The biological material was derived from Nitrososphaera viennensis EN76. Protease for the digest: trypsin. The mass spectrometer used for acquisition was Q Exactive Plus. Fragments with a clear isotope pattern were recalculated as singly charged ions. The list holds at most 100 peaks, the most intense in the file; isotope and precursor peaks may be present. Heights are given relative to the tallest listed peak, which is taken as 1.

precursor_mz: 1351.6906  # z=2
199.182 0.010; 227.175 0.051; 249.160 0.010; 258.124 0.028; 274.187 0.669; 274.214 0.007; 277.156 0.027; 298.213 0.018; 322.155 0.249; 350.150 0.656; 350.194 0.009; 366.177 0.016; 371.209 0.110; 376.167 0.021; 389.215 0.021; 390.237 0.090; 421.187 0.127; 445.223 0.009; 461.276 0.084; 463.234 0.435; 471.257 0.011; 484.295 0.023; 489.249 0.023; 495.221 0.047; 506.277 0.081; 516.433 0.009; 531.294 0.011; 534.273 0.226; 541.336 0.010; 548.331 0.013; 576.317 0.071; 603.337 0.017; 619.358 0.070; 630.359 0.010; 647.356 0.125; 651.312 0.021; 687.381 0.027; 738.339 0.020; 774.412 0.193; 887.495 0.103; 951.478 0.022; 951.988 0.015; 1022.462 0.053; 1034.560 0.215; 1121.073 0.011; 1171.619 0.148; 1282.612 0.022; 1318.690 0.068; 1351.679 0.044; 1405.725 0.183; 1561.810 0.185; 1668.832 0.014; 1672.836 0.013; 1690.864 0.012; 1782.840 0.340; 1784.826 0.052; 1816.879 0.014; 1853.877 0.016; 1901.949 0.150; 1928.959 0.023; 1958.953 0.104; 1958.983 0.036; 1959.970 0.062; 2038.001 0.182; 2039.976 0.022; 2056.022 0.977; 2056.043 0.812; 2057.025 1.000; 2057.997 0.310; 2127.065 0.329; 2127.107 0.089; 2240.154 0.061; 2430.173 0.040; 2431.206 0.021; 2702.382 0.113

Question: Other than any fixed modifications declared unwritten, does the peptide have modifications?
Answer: None to report.

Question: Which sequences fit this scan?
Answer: WYILAPGPNEGVSFHFISGQIDVR
Confidence in the match: high
Alternatives: none

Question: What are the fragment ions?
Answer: y2 = 274.187 | y3 = 389.215 | y5 = 630.359 | y6 = 687.381 | y7 = 774.412 | y8 = 887.495 | y9 = 1034.560 | y10 = 1171.619 | y11 = 1318.690 | y12 = 1405.725 | y14 = 1561.810 | y15 = 1690.864 | y17 = 1901.949 | y17++ = 951.478 | y18 = 1958.983 | y19 = 2056.022 | y20 = 2127.065 | y21 = 2240.154 | b2 = 350.150 | b3 = 463.234 | b4 = 576.317 | b5 = 647.356 | b15 = 1668.832 | b17 = 1928.959 | y15-H2O = 1672.836 | y19-H2O = 2038.001 | b3-H2O = 445.223 | a2 = 322.155 | a5 = 619.358 | precursor = 2702.382 | int. IL-CO = 199.182 | int. IL = 227.175 | int. YI-CO = 249.160 | int. YI = 277.156 | int. ILA = 298.213 | int. PGPN = 366.177 | int. YIL = 390.237 | int. YILA = 461.276 | int. PGPNE = 495.221 | y18 M+1 = 1959.970 | y19 M+1 = 2057.025

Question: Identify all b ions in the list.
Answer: b2, b3, b4, b5, b15 and b17.